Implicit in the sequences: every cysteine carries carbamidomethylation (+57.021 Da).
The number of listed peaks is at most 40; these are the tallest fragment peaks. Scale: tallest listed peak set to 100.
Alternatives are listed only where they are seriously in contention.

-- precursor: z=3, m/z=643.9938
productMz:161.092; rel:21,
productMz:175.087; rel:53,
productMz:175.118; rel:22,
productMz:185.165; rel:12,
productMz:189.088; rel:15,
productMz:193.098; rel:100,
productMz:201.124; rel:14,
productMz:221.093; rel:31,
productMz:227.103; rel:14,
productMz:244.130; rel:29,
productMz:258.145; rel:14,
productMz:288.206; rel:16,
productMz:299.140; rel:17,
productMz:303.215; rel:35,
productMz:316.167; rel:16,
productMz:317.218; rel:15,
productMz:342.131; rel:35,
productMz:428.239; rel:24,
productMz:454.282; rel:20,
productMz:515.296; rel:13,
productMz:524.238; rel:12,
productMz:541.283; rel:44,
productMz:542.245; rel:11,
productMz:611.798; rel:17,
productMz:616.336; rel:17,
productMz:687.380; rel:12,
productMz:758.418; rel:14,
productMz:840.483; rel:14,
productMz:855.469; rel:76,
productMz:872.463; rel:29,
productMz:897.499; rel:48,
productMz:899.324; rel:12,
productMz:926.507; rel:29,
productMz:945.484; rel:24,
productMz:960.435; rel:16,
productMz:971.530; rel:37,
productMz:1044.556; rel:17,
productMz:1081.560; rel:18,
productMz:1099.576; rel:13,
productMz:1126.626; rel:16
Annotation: {"y1": 175.118, "y2": 303.215, "y4": 515.296, "y6": 687.380, "y7": 758.418, "y8": 855.469, "y8^2": 428.239, "y9": 926.507, "y11": 1126.626, "b2": 221.093, "a2": 193.098, "int AAT": 244.130, "int PED": 342.131, "int PEDIS": 542.245}
Rank 1: GYEPEDISIAPAATPDKR
Estimated confidence: 99%
Modified residues: none
Elemental formula: C84H132N22O30
Monoisotopic mass: 1928.9480 Da
Precursor mass error: +6.0 ppm
Observed mass: 1928.960 Da
Residues the ladder does not order: G1-Y2, E3-I7, S8-I9, A13-T14, P15-D16

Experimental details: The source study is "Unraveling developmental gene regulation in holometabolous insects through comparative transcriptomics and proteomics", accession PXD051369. Organism: Bombyx mori. Sample conditions: material: whole animal; time: pupa, day 3 post-pupation; stage: pupa. Enzyme used for proteolysis: trypsin. These are HCD spectra acquired on Orbitrap Exploris 480.